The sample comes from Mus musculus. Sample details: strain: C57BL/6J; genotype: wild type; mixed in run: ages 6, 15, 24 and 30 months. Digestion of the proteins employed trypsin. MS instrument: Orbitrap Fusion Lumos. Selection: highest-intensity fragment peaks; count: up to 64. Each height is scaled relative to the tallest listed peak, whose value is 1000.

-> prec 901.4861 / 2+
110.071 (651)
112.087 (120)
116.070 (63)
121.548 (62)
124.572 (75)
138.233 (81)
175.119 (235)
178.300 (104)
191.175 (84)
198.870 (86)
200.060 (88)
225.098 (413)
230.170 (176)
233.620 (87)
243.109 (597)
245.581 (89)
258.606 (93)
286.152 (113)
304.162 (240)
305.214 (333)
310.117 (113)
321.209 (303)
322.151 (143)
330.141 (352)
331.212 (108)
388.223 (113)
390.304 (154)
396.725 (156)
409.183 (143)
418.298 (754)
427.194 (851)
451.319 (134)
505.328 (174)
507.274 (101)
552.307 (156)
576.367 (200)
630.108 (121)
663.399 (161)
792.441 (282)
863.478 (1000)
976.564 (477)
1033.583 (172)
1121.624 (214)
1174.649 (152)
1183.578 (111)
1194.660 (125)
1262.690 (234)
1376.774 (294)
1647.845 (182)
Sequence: [TMTpro]-LSASEALGSAALPSHS, probability 0.99
Matched intensity: 63%; Source protein: Alpha-ketoglutarate dehydrogenase component 4 (Kgd4, Q9CQX8); Protein's organism: Mus musculus; Specificity: one end was not made by the enzyme; Order not fixed by the main ion series: S9-A11, H15-S16
Peak assignments:
110.071 (651) [imm. H]
112.087 (120) [?]
116.070 (63) [?]
121.548 (62) [?]
124.572 (75) [?]
138.233 (81) [?]
175.119 (235) [?]
178.300 (104) [?]
191.175 (84) [?]
198.870 (86) [?]
200.060 (88) [?]
225.098 (413) [y_2-H2O]
230.170 (176) [?]
233.620 (87) [?]
243.109 (597) [y_2]
245.581 (89) [?]
258.606 (93) [?]
286.152 (113) [?]
304.162 (240) [?]
305.214 (333) [whole tag]
310.117 (113) [?]
321.209 (303) [?]
322.151 (143) [internal PSH]
330.141 (352) [y_3]
331.212 (108) [?]
388.223 (113) [?]
390.304 (154) [a_1]
396.725 (156) [?]
409.183 (143) [y_4-H2O]
418.298 (754) [b_1]
427.194 (851) [y_4]
451.319 (134) [?]
505.328 (174) [b_2]
507.274 (101) [?]
552.307 (156) [?]
576.367 (200) [b_3]
630.108 (121) [?]
663.399 (161) [b_4]
792.441 (282) [b_5]
863.478 (1000) [b_6]
976.564 (477) [b_7]
1033.583 (172) [b_8]
1121.624 (214) [?]
1174.649 (152) [?]
1183.578 (111) [?]
1194.660 (125) [?]
1262.690 (234) [b_11]
1376.774 (294) [?]
1647.845 (182) [?]